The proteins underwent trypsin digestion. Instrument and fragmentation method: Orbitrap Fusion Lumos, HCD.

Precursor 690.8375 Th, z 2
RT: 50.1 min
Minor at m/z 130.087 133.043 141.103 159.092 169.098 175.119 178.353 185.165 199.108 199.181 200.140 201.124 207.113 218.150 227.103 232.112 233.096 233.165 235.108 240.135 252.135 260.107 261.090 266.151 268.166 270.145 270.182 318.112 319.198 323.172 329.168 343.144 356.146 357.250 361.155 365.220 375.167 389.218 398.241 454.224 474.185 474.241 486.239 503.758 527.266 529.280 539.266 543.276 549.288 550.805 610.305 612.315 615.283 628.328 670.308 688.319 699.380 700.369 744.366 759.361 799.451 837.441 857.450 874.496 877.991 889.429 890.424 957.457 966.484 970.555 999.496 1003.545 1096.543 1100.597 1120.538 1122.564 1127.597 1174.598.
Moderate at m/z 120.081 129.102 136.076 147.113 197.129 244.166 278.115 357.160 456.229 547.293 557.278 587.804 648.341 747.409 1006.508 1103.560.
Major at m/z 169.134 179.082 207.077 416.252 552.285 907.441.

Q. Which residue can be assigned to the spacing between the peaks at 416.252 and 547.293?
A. The step is 131.041; methionine (M) has residue mass 131.040 and matches it.

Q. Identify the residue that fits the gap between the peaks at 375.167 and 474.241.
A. The two peaks differ by 99.074; this matches valine (V), residue mass 99.068.

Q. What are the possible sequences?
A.
- [Carbamyl]-YAPVC[Carbamidomethyl]VTMPTAK - probable

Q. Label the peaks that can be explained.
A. [(147.113, "y1"), (218.150, "y2"), (319.198, "y3"), (416.252, "y4"), (547.293, "y5"), (648.341, "y6"), (747.409, "y7"), (907.441, "y8"), (454.224, "y8++"), (1006.508, "y9"), (503.758, "y9++"), (1103.560, "y10"), (552.285, "y10++"), (1174.598, "y11"), (587.804, "y11++"), (207.077, "b1"), (278.115, "b2"), (375.167, "b3"), (474.241, "b4"), (129.102, "y1-H2O"), (130.087, "y1-NH3"), (200.140, "y2-H2O"), (201.124, "y2-NH3"), (398.241, "y4-H2O"), (529.280, "y5-H2O"), (889.429, "y8-H2O"), (543.276, "y10-H2O++"), (260.107, "b2-H2O"), (357.160, "b3-H2O"), (456.229, "b4-H2O"), (179.082, "a1"), (141.103, "internal AP-CO"), (169.098, "internal AP"), (169.134, "internal PV-CO"), (197.129, "internal PV"), (199.108, "internal PT"), (233.096, "internal TM"), (252.135, "internal PTA-H2O"), (268.166, "internal APV"), (270.145, "internal PTA"), (343.144, "internal C[Carbamidomethyl]VT-H2O"), (361.155, "internal C[Carbamidomethyl]VT"), (557.278, "internal PVC[Carbamidomethyl]VT"), (688.319, "internal PVC[Carbamidomethyl]VTM"), (133.043, "imm C(cam)"), (136.076, "imm Y")]